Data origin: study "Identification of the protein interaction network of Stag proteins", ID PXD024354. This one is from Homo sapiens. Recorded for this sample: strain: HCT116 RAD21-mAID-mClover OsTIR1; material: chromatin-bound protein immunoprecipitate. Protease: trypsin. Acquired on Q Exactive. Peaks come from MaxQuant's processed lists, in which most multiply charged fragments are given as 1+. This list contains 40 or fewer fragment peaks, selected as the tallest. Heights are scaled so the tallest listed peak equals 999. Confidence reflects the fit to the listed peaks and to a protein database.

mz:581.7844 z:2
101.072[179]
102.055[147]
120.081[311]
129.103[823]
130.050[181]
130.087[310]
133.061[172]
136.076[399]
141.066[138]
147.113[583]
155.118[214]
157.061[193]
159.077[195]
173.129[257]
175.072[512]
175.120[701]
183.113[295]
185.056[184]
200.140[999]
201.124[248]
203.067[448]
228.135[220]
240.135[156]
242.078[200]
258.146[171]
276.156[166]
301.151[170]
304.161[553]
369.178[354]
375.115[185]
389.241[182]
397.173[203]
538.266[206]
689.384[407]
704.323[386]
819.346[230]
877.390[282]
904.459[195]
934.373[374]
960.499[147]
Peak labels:
147.113	y1
276.156	y2
389.241	y3
689.384	y6
960.499	y9
203.067	b2
375.115	b4
129.103	y1-H2O
130.087	y1-NH3
258.146	y2-H2O
185.056	b2-H2O
242.078	b3-H2O
175.072	a2
301.151	int(VSN)
102.055	immonium E
Peptide: DSGDVSNVIEK
Estimated confidence: high, 99%
Formula: C47H79N13O21
Calculated mass: 1161.5513 Da
Precursor error: +2.5 ppm
Intensity explained: 38%
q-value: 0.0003
Stretches of unproven order: D1-S2, G3-D4, S6-V8